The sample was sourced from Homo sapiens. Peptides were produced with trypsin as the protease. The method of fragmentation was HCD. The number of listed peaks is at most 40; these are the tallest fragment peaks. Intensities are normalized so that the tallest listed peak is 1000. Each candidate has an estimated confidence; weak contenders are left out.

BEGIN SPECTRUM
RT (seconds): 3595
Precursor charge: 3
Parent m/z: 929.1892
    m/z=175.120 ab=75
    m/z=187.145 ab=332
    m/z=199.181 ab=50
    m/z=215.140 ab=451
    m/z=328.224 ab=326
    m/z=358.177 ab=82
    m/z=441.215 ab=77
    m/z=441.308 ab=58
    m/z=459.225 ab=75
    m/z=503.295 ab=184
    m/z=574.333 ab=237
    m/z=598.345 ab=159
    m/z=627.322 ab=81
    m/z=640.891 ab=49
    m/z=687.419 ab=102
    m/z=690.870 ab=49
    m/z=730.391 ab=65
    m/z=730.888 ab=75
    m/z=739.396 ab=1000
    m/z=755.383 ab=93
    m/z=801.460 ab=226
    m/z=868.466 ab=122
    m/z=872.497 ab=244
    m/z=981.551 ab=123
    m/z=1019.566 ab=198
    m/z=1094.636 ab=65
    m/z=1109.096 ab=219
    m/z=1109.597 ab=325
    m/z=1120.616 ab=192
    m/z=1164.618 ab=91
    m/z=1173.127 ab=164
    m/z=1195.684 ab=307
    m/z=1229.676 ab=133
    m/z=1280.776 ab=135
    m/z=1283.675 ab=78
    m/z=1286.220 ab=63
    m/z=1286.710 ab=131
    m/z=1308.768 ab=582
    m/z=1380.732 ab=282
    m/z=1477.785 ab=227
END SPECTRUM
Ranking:
1) TLLLQGNALRDLPPYTFANLASLQR - confident, 99%
Formula: C126H205N35O36; Theoretical neutral mass: 2784.5286 Da; Bond coverage: 16 of 24; Protein: Transforming growth factor beta activator LRRC32 (LRRC32, Q14392)
Labelled peaks: 175.120 (y1) | 503.295 (y4) | 574.333 (y5) | 687.419 (y6) | 801.460 (y7) | 872.497 (y8) | 1019.566 (y9) | 1120.616 (y10) | 1283.675 (y11) | 1380.732 (y12) | 690.870 (y12^2) | 1477.785 (y13) | 739.396 (y13^2) | 1109.096 (y20^2) | 1173.127 (y21^2) | 1229.676 (y22^2) | 1286.220 (y23^2) | 215.140 (b2) | 328.224 (b3) | 441.308 (b4) | 1195.684 (b11) | 598.345 (b11^2) | 1308.768 (b12) | 730.391 (y13-18^2) | 730.888 (y13-17^2) | 1164.618 (y21-17^2) | 187.145 (a2) | 1280.776 (a12) | 358.177 (internal PPY) | 459.225 (internal PPYT) | 1109.597 (y20^2 isotope)